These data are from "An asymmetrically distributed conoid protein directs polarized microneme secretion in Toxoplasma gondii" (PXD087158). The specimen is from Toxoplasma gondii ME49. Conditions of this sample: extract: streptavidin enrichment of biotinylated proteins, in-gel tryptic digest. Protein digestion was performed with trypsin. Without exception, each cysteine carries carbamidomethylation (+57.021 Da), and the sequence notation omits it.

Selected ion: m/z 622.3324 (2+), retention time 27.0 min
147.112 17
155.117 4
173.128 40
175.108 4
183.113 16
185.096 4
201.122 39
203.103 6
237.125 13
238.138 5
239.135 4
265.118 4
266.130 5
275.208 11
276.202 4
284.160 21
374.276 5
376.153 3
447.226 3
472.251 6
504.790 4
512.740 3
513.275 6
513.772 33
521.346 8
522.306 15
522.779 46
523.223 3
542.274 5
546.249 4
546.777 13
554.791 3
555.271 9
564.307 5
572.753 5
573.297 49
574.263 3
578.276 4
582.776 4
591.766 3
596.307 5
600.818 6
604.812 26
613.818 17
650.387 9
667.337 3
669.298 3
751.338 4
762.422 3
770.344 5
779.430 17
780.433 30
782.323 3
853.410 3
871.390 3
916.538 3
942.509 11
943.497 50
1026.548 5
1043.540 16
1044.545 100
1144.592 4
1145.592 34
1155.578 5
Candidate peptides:
* VTTYEEFVKK - 99%
Modified residues: none; Molecular formula: C58H90N12O18; Mass error: +0.5 ppm; Explained intensity: 29%; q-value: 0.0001; Organism: Toxoplasma gondii; Stretches of unproven order: T3-Y4
Interpreted peaks: {"y1": 147.112, "a2": 173.128, "b2-H2O": 183.113, "b2": 201.122, "y2": 275.208, "b3-H2O": 284.160, "y3": 374.276, "b4-H2O": 447.226, "y8-H2O++": 513.275, "y4": 521.346, "precursor-NH3++": 613.818, "y5": 650.387, "y6": 779.430, "y8": 1043.540, "y9": 1144.592}